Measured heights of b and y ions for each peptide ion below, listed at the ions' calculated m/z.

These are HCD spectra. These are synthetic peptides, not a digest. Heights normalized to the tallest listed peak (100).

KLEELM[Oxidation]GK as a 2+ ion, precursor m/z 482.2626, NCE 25
"147.113","9" y1
"204.134","12" y2
"242.186","18" b2
"351.170","10" y3
"371.229","5" b3
"464.254","12" y4
"500.271","6" b4
"593.296","18" y5
"613.356","5" b5
"722.339","91" y6
"760.391","6" b6
"817.412","8" b7
"835.423","100" y7

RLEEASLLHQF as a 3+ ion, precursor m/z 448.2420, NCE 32
"166.086","64" y1
"270.192","7" b2
"294.145","13" y2
"399.235","44" b3
"431.204","31" y3
"528.278","100" b4
"544.288","30" y4
"599.315","40" b5
"657.372","10" y5
"686.347","36" b6
"744.404","14" y6
"912.515","7" b8

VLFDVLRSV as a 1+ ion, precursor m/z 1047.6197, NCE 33
"213.160","27" b2
"360.228","6" b3
"361.219","8" y3
"474.303","18" y4
"475.255","47" b4
"573.372","100" y5
"574.324","25" b5
"687.408","5" b6
"688.399","5" y6
"843.509","23" b7
"930.541","9" b8
"948.551","94" y8